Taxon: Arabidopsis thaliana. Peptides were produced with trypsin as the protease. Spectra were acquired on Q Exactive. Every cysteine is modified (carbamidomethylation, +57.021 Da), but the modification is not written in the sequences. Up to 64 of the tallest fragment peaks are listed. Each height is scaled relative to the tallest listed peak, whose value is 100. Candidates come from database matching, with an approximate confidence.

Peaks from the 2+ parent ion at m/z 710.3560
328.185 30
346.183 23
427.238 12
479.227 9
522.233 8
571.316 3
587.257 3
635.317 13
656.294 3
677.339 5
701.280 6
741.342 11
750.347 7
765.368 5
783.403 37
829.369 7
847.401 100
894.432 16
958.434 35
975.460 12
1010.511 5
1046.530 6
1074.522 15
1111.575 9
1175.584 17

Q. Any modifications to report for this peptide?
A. Yes; oxidation on M9.

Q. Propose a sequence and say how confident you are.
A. MLTVQPDLM(ox)NNK, probability 99%

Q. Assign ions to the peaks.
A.
522.233 y_4
635.317 y_5
750.347 y_6
847.401 y_7
975.460 y_8
1074.522 y_9
1175.584 y_10
346.183 b_3
783.403 y_7-CH4SO
958.434 y_8-NH3
479.227 y_8-H2O(2+)
1111.575 y_10-CH4SO
427.238 b_4-H2O